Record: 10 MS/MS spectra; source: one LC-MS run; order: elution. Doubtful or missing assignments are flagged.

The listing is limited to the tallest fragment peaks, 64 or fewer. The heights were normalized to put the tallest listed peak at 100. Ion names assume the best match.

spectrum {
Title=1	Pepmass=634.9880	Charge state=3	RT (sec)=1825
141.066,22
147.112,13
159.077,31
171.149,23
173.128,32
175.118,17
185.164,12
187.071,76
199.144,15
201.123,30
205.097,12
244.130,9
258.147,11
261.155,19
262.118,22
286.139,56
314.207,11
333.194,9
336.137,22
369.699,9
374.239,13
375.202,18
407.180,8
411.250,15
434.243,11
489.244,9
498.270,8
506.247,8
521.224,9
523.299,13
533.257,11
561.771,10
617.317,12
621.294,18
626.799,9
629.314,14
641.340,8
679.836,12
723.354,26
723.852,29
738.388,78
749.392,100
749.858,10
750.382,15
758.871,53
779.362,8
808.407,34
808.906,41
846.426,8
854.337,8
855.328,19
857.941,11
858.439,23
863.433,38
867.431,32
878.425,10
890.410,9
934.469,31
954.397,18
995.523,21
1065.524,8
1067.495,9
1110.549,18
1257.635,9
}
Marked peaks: 175.118 y1 +R; 411.250 y3 +HV; 641.340 y5 +TE; 738.388 y6 +P; 369.699 y6^2; 867.431 y7 +E; 995.523 y8 +K; 498.270 y8^2; 1110.549 y9 +D; 629.314 y10^2 +F; 679.836 y11^2 +T; 723.354 y12^2 +S; 758.871 y13^2 +A; 808.407 y14^2 +V; 857.941 y15^2 +V; 187.071 b2 +GE; 286.139 b3 +V; 159.077 a2; 258.147 a3; 171.149 internal VV-28; 199.144 internal VV; 244.130 internal DK; 723.852 y12^2+i; 808.906 y14^2+i; 858.439 y15^2+i
Proposed peptide: GEVVASTFDKEPTEHVR selected as M+2 (0.99)
Matched intensity: 51%

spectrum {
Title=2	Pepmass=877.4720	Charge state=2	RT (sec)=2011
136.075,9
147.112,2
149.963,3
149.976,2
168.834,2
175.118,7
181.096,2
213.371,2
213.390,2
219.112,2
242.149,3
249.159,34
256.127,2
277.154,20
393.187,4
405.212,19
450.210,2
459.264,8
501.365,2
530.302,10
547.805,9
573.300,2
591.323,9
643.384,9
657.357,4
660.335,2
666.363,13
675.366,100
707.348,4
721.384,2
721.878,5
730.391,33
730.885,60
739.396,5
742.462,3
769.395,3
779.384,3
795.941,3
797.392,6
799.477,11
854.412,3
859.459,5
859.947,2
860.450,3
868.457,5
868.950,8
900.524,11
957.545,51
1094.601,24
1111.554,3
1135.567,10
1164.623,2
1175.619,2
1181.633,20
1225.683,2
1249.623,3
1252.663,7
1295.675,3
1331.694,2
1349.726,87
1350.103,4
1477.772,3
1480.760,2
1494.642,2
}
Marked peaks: 175.118 y1 +R; 459.264 y5; 530.302 y6 +A; 643.384 y7 +I; 742.462 y8 +V; 799.477 y9 +G; 900.524 y10 +T; 957.545 y11 +G; 1094.601 y12 +H; 547.805 y12^2; 1181.633 y13 +S; 591.323 y13^2; 1252.663 y14 +A; 1349.726 y15 +P; 675.366 y15^2; 1477.772 y16 +Q; 739.396 y16^2; 795.941 y17^2 +I; 277.154 b2 +YI; 405.212 b3 +Q; 573.300 b5 +PA; 660.335 b6 +S; 797.392 b7 +H; 854.412 b8 +G; 1111.554 b11 +TGV; 1295.675 b13 +IA; 1480.760 b16 +GGA; 1164.623 y13-17; 1331.694 y15-18; 666.363 y15-18^2; 730.391 y16-18^2; 730.885 y16-17^2; 779.384 b7-18; 249.159 a2; 769.395 a7; 868.457 parent-18^2; 868.950 parent-17^2; 242.149 internal IQ; 256.127 internal PAS; 393.187 internal PASH; 450.210 internal PASHG; 136.075 imm Y
Proposed peptide: YIQPASHGTGVIAGGAVR (0.99)
Matched intensity: 90% | Termini: one end was not made by the enzyme

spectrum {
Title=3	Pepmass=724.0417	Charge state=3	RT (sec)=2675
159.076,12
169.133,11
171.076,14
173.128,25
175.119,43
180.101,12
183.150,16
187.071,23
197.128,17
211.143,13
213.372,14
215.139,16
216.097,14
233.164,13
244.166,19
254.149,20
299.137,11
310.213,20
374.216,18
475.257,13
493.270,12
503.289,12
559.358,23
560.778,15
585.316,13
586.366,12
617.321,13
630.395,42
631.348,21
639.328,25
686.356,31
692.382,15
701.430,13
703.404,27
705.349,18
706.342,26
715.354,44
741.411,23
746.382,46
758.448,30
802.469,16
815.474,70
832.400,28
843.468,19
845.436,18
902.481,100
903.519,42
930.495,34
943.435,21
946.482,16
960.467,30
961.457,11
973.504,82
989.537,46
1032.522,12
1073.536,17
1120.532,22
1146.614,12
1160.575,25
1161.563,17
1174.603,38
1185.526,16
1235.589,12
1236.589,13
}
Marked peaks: 175.119 y1 +R; 559.358 y5; 630.395 y6 +A; 701.430 y7 +A; 758.448 y8 +G; 815.474 y9 +G; 989.537 y11 +SS; 741.411 b7; 1032.522 b10 +FSG; 705.349 y15-18^2; 1161.563 b11-18
Proposed peptide: LAKEEGIFSGM(ox)SSGGAATVALR selected as M+2 (0.90)
Matched intensity: 22%

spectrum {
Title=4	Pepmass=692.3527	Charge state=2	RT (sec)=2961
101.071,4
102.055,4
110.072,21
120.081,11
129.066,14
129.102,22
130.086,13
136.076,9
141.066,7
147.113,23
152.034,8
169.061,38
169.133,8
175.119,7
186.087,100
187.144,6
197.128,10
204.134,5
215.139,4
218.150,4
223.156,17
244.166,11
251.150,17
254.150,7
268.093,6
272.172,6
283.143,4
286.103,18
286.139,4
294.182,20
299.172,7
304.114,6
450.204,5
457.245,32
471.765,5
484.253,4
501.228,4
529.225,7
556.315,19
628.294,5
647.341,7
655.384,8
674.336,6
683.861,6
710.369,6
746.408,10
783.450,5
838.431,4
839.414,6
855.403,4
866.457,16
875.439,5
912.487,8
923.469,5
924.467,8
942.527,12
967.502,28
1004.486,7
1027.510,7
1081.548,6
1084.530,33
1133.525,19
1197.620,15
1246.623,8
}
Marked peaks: 147.113 y1 +K; 294.182 y2 +F; 457.245 y3 +Y; 556.315 y4 +V; 655.384 y5 +V; 783.450 y6 +Q; 912.487 y7 +E; 1027.510 y8 +D; 1084.530 y9 +G; 1197.620 y10 +L; 186.087 b2 +GQ; 299.172 b3 +L; 129.102 y1-18; 130.086 y1-17; 169.061 b2-17; 286.139 internal LGD; 101.071 imm Q; 102.055 imm E; 120.081 imm F; 136.076 imm Y
Proposed peptide: GQLGDEQVVYFK selected as M+1 (0.99)
Matched intensity: 50%

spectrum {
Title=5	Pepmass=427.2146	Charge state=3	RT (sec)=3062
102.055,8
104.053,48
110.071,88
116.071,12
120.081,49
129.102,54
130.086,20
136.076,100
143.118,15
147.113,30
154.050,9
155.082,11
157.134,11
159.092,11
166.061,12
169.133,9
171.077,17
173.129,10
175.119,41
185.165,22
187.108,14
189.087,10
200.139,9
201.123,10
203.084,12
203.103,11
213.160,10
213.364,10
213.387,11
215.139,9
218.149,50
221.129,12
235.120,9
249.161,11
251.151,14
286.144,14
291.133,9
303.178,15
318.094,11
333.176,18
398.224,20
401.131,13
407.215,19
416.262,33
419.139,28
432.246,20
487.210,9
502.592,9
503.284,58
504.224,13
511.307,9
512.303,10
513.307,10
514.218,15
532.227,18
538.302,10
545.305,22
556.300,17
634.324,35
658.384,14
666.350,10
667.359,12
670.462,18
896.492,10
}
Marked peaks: 147.113 y1 +K; 218.149 y2 +A; 333.176 y3 +D; 432.246 y4 +V; 503.284 y5 +A; 634.324 y6 +M; 189.087 b2 +TS; 419.139 b4 +DD; 532.227 b5 +L; 129.102 y1-18; 130.086 y1-17; 200.139 y2-18; 201.123 y2-17; 171.077 b2-18; 401.131 b4-18; 514.218 b5-18; 318.094 internal SDD; 104.053 imm M
Proposed peptide: TSDDLIMAVDAK selected as M+1 (0.99)
Matched intensity: 36%

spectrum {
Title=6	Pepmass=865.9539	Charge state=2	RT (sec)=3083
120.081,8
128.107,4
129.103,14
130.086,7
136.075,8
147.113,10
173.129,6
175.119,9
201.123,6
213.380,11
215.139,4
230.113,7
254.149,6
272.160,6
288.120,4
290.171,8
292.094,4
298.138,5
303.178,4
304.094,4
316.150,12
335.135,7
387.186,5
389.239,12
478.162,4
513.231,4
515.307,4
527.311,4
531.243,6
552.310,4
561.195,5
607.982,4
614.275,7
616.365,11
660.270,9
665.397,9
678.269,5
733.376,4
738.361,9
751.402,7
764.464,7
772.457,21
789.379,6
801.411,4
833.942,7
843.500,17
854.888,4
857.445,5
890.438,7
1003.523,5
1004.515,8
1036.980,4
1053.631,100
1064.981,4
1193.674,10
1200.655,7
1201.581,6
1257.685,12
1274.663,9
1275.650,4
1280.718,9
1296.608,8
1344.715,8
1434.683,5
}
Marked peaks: 147.113 y1 +K; 290.171 y2 +E(me); 389.239 y3 +V; 616.365 y5 +NI; 772.457 y7 +GV; 843.500 y8 +A; 1053.631 y10 +PL; 527.311 y10^2; 1200.655 y11 +M(ox); 1257.685 y12 +G; 1344.715 y13 +S; 201.123 b2 +VT; 316.150 b3 +D; 387.186 b4 +A; 531.243 b6 +SG; 678.269 b7 +M(ox); 129.103 y1-18; 130.086 y1-17; 272.160 y2-18; 1280.718 y13-64; 298.138 b3-18; 513.231 b6-18; 614.275 b7-64; 660.270 b7-18; 173.129 a2; 857.445 parent-17^2; 288.120 internal TDA; 292.094 internal SGM(ox); 552.310 internal PLAGVN
Proposed peptide: VTDASGM(ox)PLAGVNIVE(me)K (0.90)
Matched intensity: 60%

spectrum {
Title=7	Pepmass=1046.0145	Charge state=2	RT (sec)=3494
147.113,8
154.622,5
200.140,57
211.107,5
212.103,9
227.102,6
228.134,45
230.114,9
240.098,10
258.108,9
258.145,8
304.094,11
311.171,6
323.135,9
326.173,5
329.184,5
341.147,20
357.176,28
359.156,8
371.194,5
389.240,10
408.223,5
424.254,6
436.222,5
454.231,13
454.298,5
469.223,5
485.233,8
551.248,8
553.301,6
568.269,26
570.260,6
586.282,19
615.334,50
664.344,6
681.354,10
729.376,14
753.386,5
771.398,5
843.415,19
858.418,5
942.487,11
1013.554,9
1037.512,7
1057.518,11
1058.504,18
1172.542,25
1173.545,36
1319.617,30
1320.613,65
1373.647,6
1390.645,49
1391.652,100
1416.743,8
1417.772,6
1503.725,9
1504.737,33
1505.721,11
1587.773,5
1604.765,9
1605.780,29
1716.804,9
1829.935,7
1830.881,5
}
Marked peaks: no assignments
Proposed peptide: no reliable match

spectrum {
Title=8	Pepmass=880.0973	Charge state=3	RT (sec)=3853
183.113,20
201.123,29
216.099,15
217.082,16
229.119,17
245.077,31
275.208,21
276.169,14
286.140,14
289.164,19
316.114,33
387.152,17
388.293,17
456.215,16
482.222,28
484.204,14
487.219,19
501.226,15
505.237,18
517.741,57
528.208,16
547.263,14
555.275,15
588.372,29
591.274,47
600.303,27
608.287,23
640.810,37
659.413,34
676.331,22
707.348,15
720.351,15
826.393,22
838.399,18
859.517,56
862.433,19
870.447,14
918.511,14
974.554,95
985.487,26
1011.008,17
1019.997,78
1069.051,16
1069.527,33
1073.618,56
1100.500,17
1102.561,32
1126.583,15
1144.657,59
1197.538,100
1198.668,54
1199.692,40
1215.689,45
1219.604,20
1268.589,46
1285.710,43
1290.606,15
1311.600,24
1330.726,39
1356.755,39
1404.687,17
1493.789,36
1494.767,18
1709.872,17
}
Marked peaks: 275.208 y2 +KK; 388.293 y3 +I; 588.372 y5 +AE; 659.413 y6 +A; 859.517 y8 +SL; 974.554 y9 +D; 1073.618 y10 +V; 1144.657 y11 +A; 1215.689 y12 +A; 1330.726 y13 +D; 1493.789 y14 +Y; 1709.872 y16 +SE; 1019.997 y20^2; 1069.527 y21^2 +V; 229.119 b2 +LN(deam); 286.140 b3 +G; 501.226 b5 +TN; 600.303 b6 +V; 1198.668 y12-17; 1011.008 y20-18^2; 484.204 b5-17; 201.123 a2; 216.099 internal TN; 217.082 internal SE
Proposed peptide: LN(deam)GTNVGGNTSEYDAAVDSLAAEIKK (0.98)
Matched intensity: 45%

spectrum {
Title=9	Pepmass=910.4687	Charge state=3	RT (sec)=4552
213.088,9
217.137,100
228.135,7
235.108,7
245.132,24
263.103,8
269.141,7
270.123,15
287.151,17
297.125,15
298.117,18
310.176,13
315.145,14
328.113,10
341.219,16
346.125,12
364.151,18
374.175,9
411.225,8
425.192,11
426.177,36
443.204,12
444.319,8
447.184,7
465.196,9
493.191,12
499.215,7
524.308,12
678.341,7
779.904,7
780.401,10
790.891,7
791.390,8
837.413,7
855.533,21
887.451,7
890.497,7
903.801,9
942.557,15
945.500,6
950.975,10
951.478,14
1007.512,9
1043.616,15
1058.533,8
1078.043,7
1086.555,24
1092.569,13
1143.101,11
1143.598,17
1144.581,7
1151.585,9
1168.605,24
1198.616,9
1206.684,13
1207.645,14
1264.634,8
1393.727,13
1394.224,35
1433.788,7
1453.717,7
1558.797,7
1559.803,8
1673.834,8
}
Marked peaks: 310.176 y2 +YK; 411.225 y3 +T; 524.308 y4 +L; 1168.605 y9; 1558.797 y12 +YNL; 779.904 y12^2; 1673.834 y13 +D; 837.413 y13^2; 950.975 y15^2 +QV; 1007.512 y16^2 +I; 1086.555 y18^2 +GT; 1143.101 y19^2 +L; 315.145 b2 +QW; 443.204 b3 +Q; 1559.803 b13; 1078.043 y18-17^2; 1198.616 y20-17^2; 298.117 b2-17; 425.192 b3-18; 426.177 b3-17; 1151.585 b10-18; 287.151 a2; 903.801 parent-18^3; 341.219 internal IQV; 780.401 y12^2+i; 951.478 y15^2+i; 1143.598 y19^2+i
Proposed peptide: QWQLGTIQVDYNLPERFDLTYK selected as M+2 (0.99)
Matched intensity: 41%

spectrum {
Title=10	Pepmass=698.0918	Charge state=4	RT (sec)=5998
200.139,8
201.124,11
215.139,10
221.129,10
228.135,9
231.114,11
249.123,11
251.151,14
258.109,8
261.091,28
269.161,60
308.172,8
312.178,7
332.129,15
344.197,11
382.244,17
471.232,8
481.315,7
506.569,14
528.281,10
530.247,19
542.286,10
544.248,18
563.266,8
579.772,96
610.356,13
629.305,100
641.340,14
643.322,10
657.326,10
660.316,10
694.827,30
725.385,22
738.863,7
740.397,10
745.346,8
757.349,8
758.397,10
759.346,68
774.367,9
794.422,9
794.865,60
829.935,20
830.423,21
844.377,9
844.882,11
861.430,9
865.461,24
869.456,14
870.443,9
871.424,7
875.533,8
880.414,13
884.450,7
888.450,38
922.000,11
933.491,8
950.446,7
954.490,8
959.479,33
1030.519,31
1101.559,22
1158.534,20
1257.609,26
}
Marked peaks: 269.161 y2 +HL; 382.244 y3 +I; 481.315 y4 +V; 610.356 y5 +E; 725.385 y6 +D; 888.450 y7 +Y; 959.479 y8 +A; 1030.519 y9 +A; 1101.559 y10 +A; 308.172 b3 +AVH; 542.286 b5 +PH; 740.397 b7 +PT; 871.424 b8 +M; 544.248 b10^2 +SE; 1158.534 b11 +A; 579.772 b11^2; 1257.609 b12 +V; 629.305 b12^2; 694.827 b13^2 +M; 759.346 b14^2 +E; 506.569 b14^3; 794.865 b15^2 +A; 530.247 b15^3; 563.266 b16^3 +V; 251.151 y2-18; 870.443 y7-18; 471.232 y8-18^2; 231.114 internal VM; 261.091 internal ME; 332.129 internal MEA
Proposed peptide: AVHPHPTMSEAVMEAVAAAYDEVIHL selected as M+1 (0.99)
Matched intensity: 69%

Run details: The sample analysed here came from Maribacter sp. MAR_2009_72. Experimental condition: strain: MAR_2009_72 (DSM 29384); material: cells; medium: HaHa_100V with 0.3 g/L casamino acids; treatment: galactose; dose: 2 g/L; time: harvest at OD600 0.25. Digestion enzyme: trypsin. Instrument: Q Exactive HF, HCD.